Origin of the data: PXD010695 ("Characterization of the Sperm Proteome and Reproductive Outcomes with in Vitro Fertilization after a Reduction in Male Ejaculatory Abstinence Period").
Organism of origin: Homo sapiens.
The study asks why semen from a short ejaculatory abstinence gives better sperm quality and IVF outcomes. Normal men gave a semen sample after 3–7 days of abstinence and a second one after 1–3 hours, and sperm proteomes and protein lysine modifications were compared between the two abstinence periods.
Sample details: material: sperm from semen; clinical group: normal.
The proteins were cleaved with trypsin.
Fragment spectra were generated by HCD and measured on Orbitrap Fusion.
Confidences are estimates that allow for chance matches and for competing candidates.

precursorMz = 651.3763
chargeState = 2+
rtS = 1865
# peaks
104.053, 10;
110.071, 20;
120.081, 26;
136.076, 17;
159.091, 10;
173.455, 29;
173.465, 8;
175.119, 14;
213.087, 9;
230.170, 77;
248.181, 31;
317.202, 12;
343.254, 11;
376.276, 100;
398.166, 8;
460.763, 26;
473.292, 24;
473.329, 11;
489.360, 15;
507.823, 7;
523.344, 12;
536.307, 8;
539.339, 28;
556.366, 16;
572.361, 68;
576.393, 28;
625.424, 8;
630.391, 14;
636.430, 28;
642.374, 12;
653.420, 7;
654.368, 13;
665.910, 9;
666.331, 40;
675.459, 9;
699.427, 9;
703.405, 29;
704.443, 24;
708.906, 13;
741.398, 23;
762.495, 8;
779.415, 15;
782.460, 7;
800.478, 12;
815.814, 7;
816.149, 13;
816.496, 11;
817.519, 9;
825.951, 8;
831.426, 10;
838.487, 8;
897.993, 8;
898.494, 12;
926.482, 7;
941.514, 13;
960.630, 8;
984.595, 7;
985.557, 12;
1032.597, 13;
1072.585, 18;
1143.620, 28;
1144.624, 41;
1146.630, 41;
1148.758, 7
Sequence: (+229.16)-SFSDLFK(+229.16) (secure)
Modifications: a TMT 6/10/11-plex tag on the N-terminus and a TMT 6/10/11-plex tag on K7 | Calculated mass: 1300.7433 Da | Intensity explained: 29% | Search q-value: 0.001 | Protein: Transforming acidic coiled-coil-containing protein 3 (TACC3, Q9Y6A5) | Order not fixed by the main ion series: S3-D4
Labelled peaks: {"120.081": "Imm-F", "230.170": "cleaved tag", "317.202": "b1+", "376.276": "y1+", "523.344": "y2+", "636.430": "y3+", "642.374": "parent-H2O++", "666.331": "b4+", "779.415": "b5+", "838.487": "y5+", "926.482": "b6+", "985.557": "y6+"}